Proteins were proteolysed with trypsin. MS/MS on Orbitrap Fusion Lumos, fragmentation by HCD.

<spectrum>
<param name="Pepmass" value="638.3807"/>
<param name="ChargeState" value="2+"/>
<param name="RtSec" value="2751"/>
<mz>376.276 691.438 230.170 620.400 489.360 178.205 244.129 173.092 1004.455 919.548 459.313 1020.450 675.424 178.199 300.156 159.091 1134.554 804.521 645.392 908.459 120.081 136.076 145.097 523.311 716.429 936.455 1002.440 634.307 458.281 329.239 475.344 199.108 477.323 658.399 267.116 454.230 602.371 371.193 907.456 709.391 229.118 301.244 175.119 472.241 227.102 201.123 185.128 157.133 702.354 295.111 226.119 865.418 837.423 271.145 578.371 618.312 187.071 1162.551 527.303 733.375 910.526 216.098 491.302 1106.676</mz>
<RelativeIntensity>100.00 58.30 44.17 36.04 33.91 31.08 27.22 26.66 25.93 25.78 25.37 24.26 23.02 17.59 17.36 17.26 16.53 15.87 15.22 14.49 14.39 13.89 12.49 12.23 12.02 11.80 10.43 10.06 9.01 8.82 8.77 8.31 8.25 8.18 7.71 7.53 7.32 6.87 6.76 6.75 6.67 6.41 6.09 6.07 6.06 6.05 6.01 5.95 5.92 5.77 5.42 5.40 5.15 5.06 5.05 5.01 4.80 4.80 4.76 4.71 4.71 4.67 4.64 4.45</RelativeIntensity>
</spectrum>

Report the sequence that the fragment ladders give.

Precursor m/z 638.3807 at 2+ works out to 1274.747 Da neutral mass.

y series, C-terminal end first, starting from the mass of water plus a proton (19.018):
y1 376.276: +357.258 = K(+229.16)
y2 489.360: +113.084 = L/I
y3 620.400: +131.040 = M
y4 691.438: +71.038 = A
y5 804.521: +113.083 = L/I
y6 919.548: +115.027 = D
Mass difference, last y ion to MH+: 356.21 = a gap of unknown composition

b ladder from the N-terminus, baseline proton = 1.007:
b2 173.092: +172.085 = maybe A + T; order not shown
b3 244.129: +71.037 = A
b5 472.241: +228.112 = maybe D + L/I, or E + V, or M + P; order not shown

Joining the ladders at b 244.129 and y 919.548: 113.08 = L/I

Sequence with mass gaps: [172.085 Da]ALDLAMLK[+229.1629]. Mass does not tell L from I, so L stands for either.

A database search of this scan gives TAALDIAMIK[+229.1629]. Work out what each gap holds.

TA accounts for the 172.085 gap (calc. 172.085).
Its calculated mass is 1274.747 Da, and the precursor gives 1274.747.

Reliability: secure, 99%
Explained peaks: {"376.28": "y1", "489.36": "y2", "620.40": "y3", "691.44": "y4", "804.52": "y5", "919.55": "y6", "173.09": "b2", "244.13": "b3", "472.24": "b5", "226.12": "b3-H2O", "454.23": "b5-H2O", "145.10": "a2", "300.16": "internal ALD", "371.19": "internal AALD", "230.17": "whole tag"}